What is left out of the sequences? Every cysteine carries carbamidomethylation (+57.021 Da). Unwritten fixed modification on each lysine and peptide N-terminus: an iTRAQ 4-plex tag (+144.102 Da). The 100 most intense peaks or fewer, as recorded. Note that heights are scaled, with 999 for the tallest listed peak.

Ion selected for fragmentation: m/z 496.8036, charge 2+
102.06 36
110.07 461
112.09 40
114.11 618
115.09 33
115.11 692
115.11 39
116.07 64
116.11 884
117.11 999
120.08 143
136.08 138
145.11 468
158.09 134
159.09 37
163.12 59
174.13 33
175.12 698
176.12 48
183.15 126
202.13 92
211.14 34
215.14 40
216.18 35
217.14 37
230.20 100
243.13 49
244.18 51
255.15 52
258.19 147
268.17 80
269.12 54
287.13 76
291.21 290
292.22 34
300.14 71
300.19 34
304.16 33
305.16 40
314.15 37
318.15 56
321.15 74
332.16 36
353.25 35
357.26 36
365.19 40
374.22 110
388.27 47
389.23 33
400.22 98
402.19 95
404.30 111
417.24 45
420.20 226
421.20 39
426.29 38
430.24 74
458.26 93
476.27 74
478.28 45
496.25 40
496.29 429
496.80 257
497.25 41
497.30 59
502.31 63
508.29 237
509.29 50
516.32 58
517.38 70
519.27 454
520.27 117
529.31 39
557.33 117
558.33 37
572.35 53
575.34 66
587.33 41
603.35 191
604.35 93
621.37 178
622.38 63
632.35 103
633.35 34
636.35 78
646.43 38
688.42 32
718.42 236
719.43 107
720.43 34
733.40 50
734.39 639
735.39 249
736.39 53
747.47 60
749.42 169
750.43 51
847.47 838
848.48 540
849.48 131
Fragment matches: 175.12 -> y1 +R, 636.35 -> y5, 749.42 -> y6 +L, 244.18 -> b1 +V, 357.26 -> b2 +L, 572.35 -> b4 +SQ, 158.09 -> y1-NH3, 305.16 -> y2-NH3, 426.29 -> b3-H2O, 216.18 -> a1, 112.09 -> imm R-NH3, 120.08 -> imm F, 145.11 -> cleaved tag, 114.11 -> reporter, 115.11 -> reporter, 115.11 -> reporter, 116.11 -> reporter, 117.11 -> reporter, 176.12 -> y1 isotope, 750.43 -> y6 isotope
Likeliest peptide: VLSQVFR
Est. probability: 0.85
Alternative assignments: something unlisted (0.15)
Modified residues: only the fixed ones
Monoisotopic mass: 991.5937 Da
Error: -1.0 ppm
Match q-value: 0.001
From protein: ATPase family gene 2 protein homolog B (Afg2b, A0A7N9VSG0)
Position in protein: 540-546
Precursor neutral mass: 991.593 Da
Residues the ladder does not order: S3-Q4, V5-F6

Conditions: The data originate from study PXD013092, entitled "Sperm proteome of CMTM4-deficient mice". The sample derives from Mus musculus. Sample conditions: material: sperm; itraq mix: Cmtm4 knockout and wild type. Protease used: trypsin. MS/MS acquired on Q Exactive.